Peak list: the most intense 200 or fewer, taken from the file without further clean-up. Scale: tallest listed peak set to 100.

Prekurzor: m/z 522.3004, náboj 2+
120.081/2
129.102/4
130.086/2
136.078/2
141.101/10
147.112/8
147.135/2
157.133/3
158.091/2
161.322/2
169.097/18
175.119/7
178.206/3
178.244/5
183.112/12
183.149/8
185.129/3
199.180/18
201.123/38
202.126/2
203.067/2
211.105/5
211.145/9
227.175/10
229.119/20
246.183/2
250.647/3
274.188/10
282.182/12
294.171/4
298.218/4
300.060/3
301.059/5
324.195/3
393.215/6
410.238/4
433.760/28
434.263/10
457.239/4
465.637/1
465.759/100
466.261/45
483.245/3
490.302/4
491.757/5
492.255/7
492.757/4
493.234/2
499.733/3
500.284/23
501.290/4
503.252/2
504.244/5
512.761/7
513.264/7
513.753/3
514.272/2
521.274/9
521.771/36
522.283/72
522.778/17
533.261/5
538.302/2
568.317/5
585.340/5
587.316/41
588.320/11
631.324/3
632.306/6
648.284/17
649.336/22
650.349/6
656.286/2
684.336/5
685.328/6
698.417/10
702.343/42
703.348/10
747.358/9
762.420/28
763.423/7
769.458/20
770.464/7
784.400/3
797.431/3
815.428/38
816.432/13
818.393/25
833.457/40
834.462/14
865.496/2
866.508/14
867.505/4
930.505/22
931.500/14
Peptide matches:
1. IPAIQQM(+15.99)VK (0.99)
Modifications: oxidation on M7; Elemental formula: C46H82N12O13S; Monoisotopic mass: 1042.5845 Da; Error: +1.7 ppm; Intensity explained: 41%; Bond coverage: 7 of 8; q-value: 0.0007
Interpreted peaks:
* 147.11 = y1
* 246.18 = y2
* 393.22 = y3
* 649.34 = y5
* 762.42 = y6
* 833.46 = y7
* 930.51 = y8
* 465.76 = y8++
* 211.15 = b2
* 282.18 = b3
* 129.10 = y1-H2O
* 130.09 = y1-NH3
* 585.34 = y5-CH4SO
* 632.31 = y5-NH3
* 698.42 = y6-CH4SO
* 769.46 = y7-CH4SO
* 866.51 = y8-CH4SO
* 433.76 = y8-CH4SO++
* 183.15 = a2
* 490.30 = parent-CH4SO++
* 410.24 = internal PAIQ
* 538.30 = internal PAIQQ
* 434.26 = y8-CH4SO++ M+1
* 466.26 = y8++ M+1
* 763.42 = y6 M+1
* 770.46 = y7-CH4SO M+1
* 834.46 = y7 M+1
* 867.51 = y8-CH4SO M+1
* 931.50 = y8 M+1

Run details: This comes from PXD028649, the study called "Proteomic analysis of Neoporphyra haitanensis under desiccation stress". Sample species: Pyropia haitanensis. The protease here was trypsin. MS2 spectra: HCD, acquired on Orbitrap Fusion Lumos.